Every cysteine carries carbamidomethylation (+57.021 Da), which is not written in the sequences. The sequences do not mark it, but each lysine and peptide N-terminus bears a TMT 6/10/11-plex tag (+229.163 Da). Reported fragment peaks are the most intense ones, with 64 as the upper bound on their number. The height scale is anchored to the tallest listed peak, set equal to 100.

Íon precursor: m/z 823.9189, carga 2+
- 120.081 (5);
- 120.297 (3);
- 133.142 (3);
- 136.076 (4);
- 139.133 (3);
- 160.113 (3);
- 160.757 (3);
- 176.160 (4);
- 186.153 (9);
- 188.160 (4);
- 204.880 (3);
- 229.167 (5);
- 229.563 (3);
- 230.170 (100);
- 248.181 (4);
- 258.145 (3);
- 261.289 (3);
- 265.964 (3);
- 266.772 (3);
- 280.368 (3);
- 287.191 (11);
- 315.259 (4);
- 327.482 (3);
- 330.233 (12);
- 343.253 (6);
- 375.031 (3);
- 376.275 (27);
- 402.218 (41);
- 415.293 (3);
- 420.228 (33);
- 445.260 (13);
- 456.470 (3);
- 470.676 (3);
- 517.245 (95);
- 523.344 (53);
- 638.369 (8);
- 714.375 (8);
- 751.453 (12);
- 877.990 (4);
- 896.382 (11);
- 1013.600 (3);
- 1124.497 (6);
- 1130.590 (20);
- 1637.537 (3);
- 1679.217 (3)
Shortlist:
1) GDN(+0.98)TYDLDFK, secure
Formula: C68[13C]8H113N13[15N]2O25 | Monoisotopic mass: 1645.8241 Da | Intensity explained: 70% | Backbone bonds with an ion: 7 of 9 | Precursor neutral mass: 1645.823 Da
Peak annotations: 376.275 y1 +K, 523.344 y2 +F, 638.369 y3 +D, 751.453 y4 +L, 1130.590 y7 +TYD, 287.191 b1 +G, 402.218 b2 +D, 517.245 b3 +N(+0.98), 896.382 b6 +TYD, 1124.497 b8 +LD, 120.081 Imm-F, 136.076 Imm-Y, 230.170 cleaved tag

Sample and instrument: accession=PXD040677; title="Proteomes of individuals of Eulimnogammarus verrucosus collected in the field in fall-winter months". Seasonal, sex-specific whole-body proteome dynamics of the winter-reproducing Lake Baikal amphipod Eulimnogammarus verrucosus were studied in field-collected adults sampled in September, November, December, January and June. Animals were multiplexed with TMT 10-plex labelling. Protease for the digest: trypsin. The instrument used was Q Exactive HF. Fragment m/z values are singly charged equivalents where a charge could be assigned, and as recorded otherwise.